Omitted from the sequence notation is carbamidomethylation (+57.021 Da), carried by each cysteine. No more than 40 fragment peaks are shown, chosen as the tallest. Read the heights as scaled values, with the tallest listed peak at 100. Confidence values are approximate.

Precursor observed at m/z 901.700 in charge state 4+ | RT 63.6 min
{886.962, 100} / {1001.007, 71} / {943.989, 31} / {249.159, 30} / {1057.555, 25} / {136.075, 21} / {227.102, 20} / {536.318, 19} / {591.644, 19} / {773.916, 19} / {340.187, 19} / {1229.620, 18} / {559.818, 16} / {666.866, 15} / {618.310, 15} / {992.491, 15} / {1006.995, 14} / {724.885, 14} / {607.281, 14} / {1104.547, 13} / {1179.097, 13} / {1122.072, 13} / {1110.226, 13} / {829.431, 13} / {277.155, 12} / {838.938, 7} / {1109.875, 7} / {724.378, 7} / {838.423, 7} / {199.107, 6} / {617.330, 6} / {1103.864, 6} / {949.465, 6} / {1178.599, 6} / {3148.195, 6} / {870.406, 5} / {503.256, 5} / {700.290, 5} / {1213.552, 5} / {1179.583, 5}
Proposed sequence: YLPEIMNDGLTNQINNPEVDVDITRPDTFIR as its M+1 isotope (low); alternatively YLPEIMNDGLTNQ[+0.9840]INNPEVDVDITRPDTFIR (very low)
Protein match: Glypican-6 (GPC6, Q9Y625) | Protein positions: 431-461 | Organism: Homo sapiens | Observed mass: 3602.771 Da (M+1 peak)
Peak labels (top candidate): {"y4": 536.32, "y9^2": 559.82, "y10^2 +D": 617.33, "y11^2 +V": 666.87, "y12^2 +D": 724.38, "y13^2 +V": 773.92, "y15^2 +PE": 886.96, "y15^3": 591.64, "y16^2 +N": 943.99, "y17^2 +N": 1001.01, "y18^2 +I": 1057.56, "y20^2 +NQ": 1178.60, "b2 +YL": 277.16, "b4 +PE": 503.26, "y14-18^2": 829.43, "y17-17^2": 992.49, "a2": 249.16, "internal PE-28": 199.11, "internal PE": 227.10, "internal LPE": 340.19, "immonium Y": 136.08, "y12^2 iso1": 724.89, "y20^2 iso1": 1179.10}

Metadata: The sample analysed here came from Homo sapiens. The digest was prepared with trypsin. The fragments were produced by HCD.